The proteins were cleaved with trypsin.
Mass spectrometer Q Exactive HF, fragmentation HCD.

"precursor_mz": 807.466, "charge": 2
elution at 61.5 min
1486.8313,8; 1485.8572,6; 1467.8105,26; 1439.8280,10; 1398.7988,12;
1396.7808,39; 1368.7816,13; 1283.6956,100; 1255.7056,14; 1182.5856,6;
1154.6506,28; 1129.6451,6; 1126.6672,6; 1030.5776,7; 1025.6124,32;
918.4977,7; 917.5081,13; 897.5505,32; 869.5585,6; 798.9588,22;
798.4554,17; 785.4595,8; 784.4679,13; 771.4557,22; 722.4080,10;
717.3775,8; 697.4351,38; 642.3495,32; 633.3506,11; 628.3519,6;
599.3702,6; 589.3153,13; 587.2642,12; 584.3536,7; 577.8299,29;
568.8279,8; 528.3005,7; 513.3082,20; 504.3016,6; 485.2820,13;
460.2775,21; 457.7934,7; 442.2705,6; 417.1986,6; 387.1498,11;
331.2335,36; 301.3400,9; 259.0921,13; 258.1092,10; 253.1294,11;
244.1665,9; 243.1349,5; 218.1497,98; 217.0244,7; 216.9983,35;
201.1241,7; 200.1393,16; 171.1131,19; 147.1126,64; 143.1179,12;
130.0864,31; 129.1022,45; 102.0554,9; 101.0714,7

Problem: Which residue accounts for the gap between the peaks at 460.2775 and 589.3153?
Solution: It works out to 129.0378, which fits glutamate (E) (residue mass 129.0426).

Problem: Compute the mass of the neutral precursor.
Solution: From (m/z − 1.00728) × 2 we get 1612.917 Da.

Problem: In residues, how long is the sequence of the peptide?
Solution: The peptide is 15 residues long.

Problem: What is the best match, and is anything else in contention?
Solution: VATGRVLSLQEEIAK
Match probability: 0.99

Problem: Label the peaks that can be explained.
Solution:
- 1283.6956: b12
- 218.1497: y2
- 147.1126: y1
- 129.1022: y1-18
- 1396.7808: b13
- 697.4351: b7
- 331.2335: y3
- 1025.6124: b10
- 897.5505: b9
- 642.3495: b12^2+
- 130.0864: y1-17
- 577.8299: b11^2+
- 1154.6506: b11
- 1467.8105: b14
- 798.9588: parent-18^2+ isotope
- 460.2775: y4
- 513.3082: b10^2+
- 171.1131: b2
- 798.4554: parent-18^2+
- 200.1393: y2-18
- 1255.7056: a12
- 259.0921: int. EE
- 784.4679: b8
- 589.3153: y5
- 1368.7816: a13
- 485.2820: b5
- 143.1179: a2
- 633.3506: b12-18^2+
- 387.1498: int. QEE
- 1439.8280: a14
- 722.4080: y13^2+
- 258.1092: int. QE
- 244.1665: a3
- 102.0554: imm(E)
- 568.8279: b11-18^2+
- 717.3775: y6
- 201.1241: y2-17
- 1030.5776: y9
- 101.0714: imm(Q)
- 584.3536: b6
- 1129.6451: y10
- 504.3016: b10-18^2+
- 442.2705: y4-18
- 869.5585: a9
- 243.1349: int. EI

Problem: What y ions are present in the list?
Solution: y1, y2, y3, y4, y5, y6, y9, y10 and y13.